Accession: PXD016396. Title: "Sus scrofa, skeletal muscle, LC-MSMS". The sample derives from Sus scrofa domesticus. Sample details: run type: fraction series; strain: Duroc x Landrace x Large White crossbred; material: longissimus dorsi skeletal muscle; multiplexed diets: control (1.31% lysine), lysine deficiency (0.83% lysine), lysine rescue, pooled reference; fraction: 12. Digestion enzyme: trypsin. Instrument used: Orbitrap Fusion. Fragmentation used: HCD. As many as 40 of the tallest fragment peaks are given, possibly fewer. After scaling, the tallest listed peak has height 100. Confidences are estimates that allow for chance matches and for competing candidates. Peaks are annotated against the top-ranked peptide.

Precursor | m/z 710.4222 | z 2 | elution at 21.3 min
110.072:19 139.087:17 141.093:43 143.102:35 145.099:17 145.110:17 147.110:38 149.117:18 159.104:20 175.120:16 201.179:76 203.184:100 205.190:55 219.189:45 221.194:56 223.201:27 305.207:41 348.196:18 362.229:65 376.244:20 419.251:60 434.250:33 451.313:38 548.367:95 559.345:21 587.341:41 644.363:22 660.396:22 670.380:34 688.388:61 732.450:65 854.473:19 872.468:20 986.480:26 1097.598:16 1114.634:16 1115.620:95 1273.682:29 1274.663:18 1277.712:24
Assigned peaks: y1 = 451.313; y2 = 548.367; y4 = 732.450; b1 = 362.229; b2 = 419.251; b4 = 587.341; b5 = 688.388; b7 = 872.468; b5-H2O = 670.380; a4 = 559.345; a5 = 660.396; whole tag = 305.207
Putative peptide: [iTRAQ8plex]-GGPATPSPK[iTRAQ8plex] [99%]
Mods: an iTRAQ 8-plex tag on the N-terminus and an iTRAQ 8-plex tag on K9; Elemental formula: C49[13C]14H106N16[15N]2O18; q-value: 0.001; Measured neutral mass: 1418.830 Da; Residues whose order the peaks leave open: P3-A4, P6-S7